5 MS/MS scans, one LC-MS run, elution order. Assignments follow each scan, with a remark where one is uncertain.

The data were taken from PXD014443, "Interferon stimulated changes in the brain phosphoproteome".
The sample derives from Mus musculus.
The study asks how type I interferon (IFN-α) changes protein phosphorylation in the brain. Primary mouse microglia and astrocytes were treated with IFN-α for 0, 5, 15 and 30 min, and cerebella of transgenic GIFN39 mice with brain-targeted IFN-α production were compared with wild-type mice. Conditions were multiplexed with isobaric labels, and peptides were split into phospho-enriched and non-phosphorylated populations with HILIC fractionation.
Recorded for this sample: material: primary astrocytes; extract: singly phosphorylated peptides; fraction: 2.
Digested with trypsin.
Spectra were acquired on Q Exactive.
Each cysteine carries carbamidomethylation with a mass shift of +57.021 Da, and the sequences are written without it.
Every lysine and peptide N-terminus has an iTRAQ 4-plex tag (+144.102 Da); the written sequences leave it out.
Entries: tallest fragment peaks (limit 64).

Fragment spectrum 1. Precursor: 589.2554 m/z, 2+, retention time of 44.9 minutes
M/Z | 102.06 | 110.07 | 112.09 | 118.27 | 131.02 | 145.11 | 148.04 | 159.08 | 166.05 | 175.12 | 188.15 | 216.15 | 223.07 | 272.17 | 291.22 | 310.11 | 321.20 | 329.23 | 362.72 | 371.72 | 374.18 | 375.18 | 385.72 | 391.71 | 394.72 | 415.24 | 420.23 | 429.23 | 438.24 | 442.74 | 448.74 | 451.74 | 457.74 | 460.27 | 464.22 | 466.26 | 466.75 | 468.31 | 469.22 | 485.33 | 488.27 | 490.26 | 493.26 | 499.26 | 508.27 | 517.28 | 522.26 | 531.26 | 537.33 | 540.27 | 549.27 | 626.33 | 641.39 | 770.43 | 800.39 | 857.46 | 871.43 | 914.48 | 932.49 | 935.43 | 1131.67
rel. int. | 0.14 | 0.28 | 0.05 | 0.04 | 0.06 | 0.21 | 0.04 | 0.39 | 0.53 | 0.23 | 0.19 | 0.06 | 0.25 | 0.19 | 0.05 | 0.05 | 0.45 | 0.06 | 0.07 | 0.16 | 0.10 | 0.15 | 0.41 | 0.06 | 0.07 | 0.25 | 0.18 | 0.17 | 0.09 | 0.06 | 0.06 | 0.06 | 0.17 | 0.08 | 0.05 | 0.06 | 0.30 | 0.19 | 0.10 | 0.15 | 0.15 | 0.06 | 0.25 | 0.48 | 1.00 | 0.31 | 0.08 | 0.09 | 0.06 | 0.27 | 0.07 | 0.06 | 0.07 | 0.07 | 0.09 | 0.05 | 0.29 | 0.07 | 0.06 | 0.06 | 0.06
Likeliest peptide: ALRSS[Phospho]ESGM[Oxidation]
ID confidence: 90%
Other possibilities: ALRS[Phospho]SESGM[Oxidation] - 10%
The fragments leave the site open.
PTMs: phosphorylation on S5 and oxidation on M9
Neutral mass: 1176.496 Da
Annotated peaks (best match): 166.05 y_1, 321.20 b_5-H3PO4++, 385.72 b_6-H3PO4++, 159.08 y_2-CH4SO, 540.27 parent-H3PO4++, 223.07 y_2, 145.11 cleaved tag, 188.15 a_1, 468.31 b_3-NH3, 429.23 b_7-H3PO4++, 457.74 b_8-H3PO4++, 485.33 b_3, 102.06 Imm-E, 469.22 b_7-H2O++, 641.39 b_5-H3PO4, 770.43 b_6-H3PO4, 914.48 b_8-H3PO4, 216.15 b_1, 329.23 b_2, 857.46 b_7-H3PO4, 310.11 y_3, 112.09 Imm-R-NH3, 148.04 y_1-H2O

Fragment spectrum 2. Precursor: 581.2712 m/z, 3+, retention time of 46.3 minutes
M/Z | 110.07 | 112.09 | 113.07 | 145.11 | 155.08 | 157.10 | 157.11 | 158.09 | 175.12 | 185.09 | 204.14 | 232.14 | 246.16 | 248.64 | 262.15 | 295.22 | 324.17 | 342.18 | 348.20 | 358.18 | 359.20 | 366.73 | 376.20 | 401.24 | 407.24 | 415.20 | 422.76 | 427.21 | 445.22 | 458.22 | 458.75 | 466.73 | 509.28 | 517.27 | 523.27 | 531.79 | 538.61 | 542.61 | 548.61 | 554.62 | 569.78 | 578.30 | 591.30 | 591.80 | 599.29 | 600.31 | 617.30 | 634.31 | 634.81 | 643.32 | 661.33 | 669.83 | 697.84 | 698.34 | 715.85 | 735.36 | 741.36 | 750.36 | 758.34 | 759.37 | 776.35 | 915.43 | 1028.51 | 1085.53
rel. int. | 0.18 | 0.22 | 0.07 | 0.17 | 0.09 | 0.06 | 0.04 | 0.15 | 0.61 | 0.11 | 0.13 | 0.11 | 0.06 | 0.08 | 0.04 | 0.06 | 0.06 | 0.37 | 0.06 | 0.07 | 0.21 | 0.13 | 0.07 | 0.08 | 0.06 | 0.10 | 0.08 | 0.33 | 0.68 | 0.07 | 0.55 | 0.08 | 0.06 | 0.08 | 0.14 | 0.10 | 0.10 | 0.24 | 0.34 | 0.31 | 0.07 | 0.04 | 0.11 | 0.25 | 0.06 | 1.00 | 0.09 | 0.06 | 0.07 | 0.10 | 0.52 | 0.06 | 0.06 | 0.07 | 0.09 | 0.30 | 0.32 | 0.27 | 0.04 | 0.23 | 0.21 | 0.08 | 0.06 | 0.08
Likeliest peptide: SGSS[Phospho]PGLRDGSGTPSR
ID confidence: 98%
PTMs: phosphorylation on S4
Neutral mass: 1740.792 Da
Annotated peaks: 600.31 y_12++, 445.22 b_4-H3PO4, 175.12 y_1, 661.33 y_7, 342.18 y_3-NH3, 548.61 parent-H3PO4+++, 735.36 b_15-H3PO4++, 591.80 y_12-NH3++, 112.09 Imm-R-NH3, 776.35 y_8, 359.20 y_3, 145.11 cleaved tag, 158.09 y_1-NH3, 523.27 y_10++, 204.14 a_1, 591.30 y_12-H2O++, 232.14 b_1, 185.09 int(PS), 643.32 y_7-H2O, 155.08 int(PG), 517.27 y_5, 1085.53 y_11-NH3, 466.73 y_9++, 915.43 y_9-NH3, 358.18 b_3-H2O, 458.22 y_9-NH3++, 376.20 b_3, 157.10 int(PS-CO), 348.20 a_3, 1028.51 y_10-NH3, 599.29 b_6-H3PO4, 157.11 y_1-H2O, 262.15 y_2, 758.34 y_8-H2O

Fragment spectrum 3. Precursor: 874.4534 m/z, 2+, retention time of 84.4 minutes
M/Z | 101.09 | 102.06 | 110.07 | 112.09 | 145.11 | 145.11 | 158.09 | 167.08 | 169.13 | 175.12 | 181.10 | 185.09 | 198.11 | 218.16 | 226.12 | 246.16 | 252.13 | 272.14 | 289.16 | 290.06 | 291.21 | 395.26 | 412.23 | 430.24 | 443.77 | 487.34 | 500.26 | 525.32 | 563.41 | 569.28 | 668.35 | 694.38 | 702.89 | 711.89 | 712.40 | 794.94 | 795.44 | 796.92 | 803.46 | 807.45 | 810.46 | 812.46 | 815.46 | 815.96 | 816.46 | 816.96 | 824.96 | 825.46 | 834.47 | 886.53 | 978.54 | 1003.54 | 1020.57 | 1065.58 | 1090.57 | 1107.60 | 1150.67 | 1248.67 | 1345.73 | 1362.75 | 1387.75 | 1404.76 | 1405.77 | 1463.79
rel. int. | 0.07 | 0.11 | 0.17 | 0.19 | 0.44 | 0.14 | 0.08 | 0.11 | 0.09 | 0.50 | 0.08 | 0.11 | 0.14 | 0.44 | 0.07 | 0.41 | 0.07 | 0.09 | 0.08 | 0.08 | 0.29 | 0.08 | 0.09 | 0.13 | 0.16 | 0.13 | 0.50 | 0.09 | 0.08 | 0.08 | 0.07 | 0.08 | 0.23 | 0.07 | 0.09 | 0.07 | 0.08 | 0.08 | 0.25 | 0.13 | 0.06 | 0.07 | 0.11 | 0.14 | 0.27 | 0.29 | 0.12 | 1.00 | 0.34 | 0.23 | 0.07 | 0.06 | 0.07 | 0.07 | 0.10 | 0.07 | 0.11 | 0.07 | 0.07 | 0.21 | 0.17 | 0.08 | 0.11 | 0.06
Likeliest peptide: TPSISPVRVS[Phospho]PNNR
ID confidence: 98%
PTMs: phosphorylation on S10
Neutral mass: 1746.892 Da
Annotated peaks: 825.46 parent-H3PO4++, 500.26 y_4, 175.12 y_1, 145.11 cleaved tag, 218.16 a_1, 246.16 b_1, 702.89 y_13-H3PO4++, 112.09 Imm-R-NH3, 430.24 b_3, 1150.67 b_10-H3PO4, 167.08 int(PS-H2O), 185.09 int(PS), 272.14 y_2-NH3, 525.32 b_4-H2O, 412.23 b_3-H2O, 158.09 y_1-NH3, 289.16 y_2, 569.28 y_5-H3PO4, 668.35 y_6-H3PO4, 1107.60 y_10-H3PO4, 1020.57 y_9-H3PO4

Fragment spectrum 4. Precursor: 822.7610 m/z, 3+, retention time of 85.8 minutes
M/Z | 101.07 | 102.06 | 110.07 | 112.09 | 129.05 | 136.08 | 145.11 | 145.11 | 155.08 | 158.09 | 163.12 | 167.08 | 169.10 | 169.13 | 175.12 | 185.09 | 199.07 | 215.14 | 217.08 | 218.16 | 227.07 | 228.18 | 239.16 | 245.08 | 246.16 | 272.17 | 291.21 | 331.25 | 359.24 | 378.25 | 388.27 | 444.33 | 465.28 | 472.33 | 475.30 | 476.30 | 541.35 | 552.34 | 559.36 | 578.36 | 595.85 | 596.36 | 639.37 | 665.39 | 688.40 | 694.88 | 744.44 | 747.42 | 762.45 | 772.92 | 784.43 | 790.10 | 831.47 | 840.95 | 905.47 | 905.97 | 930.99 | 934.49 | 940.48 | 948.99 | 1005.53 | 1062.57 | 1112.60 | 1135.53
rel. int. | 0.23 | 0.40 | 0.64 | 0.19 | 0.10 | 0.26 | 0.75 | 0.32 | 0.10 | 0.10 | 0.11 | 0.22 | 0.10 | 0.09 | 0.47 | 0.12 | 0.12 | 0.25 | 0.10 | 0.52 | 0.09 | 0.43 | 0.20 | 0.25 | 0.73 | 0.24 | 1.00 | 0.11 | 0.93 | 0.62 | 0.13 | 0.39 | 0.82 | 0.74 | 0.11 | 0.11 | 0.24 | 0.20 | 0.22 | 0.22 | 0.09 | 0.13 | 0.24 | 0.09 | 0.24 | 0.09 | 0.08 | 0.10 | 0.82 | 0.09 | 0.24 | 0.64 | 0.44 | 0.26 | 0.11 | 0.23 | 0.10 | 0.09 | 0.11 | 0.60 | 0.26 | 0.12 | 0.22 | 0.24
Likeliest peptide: TLLSETSSQSSKS[Phospho]PSLSSK
ID confidence: 98%
PTMs: phosphorylation on S13
Neutral mass: 2465.261 Da
Annotated peaks: 291.21 y_1, 359.24 b_2, 762.45 y_6, 465.28 y_3, 145.11 cleaved tag, 472.33 b_3, 246.16 b_1, 790.10 parent-H3PO4+++, 378.25 y_2, 948.99 y_16-H3PO4++, 218.16 a_1, 831.47 y_7-H3PO4, 102.06 Imm-E, 444.33 a_3, 1005.53 y_17-H3PO4++, 840.95 y_14-H3PO4++, 688.40 b_5, 541.35 b_4-H2O, 639.37 y_10-H3PO4++, 905.97 y_15-H3PO4++ isotope, 101.07 Imm-Q, 559.36 b_4, 578.36 y_4, 167.08 int(PS-H2O), 552.34 y_8-H3PO4++, 596.36 y_9-H3PO4++ isotope, 199.07 int(SE-H2O), 185.09 int(PS), 331.25 a_2, 905.47 y_15-H3PO4++, 217.08 int(SE), 665.39 y_5, 595.85 y_9-H3PO4++, 744.44 y_6-H2O

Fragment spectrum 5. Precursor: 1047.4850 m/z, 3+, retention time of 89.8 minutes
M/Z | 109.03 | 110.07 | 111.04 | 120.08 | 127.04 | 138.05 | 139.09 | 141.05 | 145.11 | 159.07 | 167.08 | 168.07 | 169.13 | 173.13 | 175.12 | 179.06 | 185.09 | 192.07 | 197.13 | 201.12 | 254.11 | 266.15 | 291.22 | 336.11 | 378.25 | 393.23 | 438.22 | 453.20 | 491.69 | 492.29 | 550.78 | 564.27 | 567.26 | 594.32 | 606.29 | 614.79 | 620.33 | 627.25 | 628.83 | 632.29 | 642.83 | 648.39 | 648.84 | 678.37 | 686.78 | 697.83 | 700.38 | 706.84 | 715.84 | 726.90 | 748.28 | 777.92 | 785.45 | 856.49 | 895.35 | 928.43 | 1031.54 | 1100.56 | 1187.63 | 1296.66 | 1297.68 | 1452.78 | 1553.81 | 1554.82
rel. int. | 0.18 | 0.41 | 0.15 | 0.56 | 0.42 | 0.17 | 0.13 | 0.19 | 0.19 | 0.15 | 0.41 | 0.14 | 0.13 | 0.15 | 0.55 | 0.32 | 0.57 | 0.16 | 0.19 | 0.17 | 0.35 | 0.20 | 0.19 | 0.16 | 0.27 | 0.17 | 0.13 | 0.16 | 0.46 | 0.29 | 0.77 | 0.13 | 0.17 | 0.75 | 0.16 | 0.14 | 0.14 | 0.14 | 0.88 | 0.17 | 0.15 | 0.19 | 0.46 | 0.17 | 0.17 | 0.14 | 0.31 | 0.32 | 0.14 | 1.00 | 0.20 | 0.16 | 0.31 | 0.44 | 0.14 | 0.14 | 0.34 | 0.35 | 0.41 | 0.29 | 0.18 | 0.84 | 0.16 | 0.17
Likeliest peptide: HSS[Phospho]ETFSSTTTVTPVS[Phospho]PSFAHNSKR
ID confidence: 45%
Other possibilities: HS[Phospho]SETFSSTTTVTPVS[Phospho]PSFAHNSKR - 40%
The fragments leave the site open.
Neutral mass: 3139.433 Da
Annotated peaks (best match): 726.90 y_12-H3PO4++, 628.83 y_10-H3PO4++, 1452.78 y_12-H3PO4, 594.32 y_9++, 185.09 int(PS), 120.08 Imm-F, 175.12 y_1, 491.69 b_7-H2O++, 856.49 y_6, 1187.63 y_9, 167.08 int(PS-H2O), 110.07 Imm-H, 785.45 y_5, 748.28 b_5-H2O, 197.13 int(PV), 648.39 y_4, 145.11 cleaved tag, 201.12 int(TV), 567.26 b_4-H3PO4, 678.37 y_11-H3PO4++, 393.23 y_5++, 686.78 b_11-H2O++, 173.13 int(TV-CO), 895.35 b_6-H2O, 438.22 b_3-H3PO4, 169.13 int(PV-CO)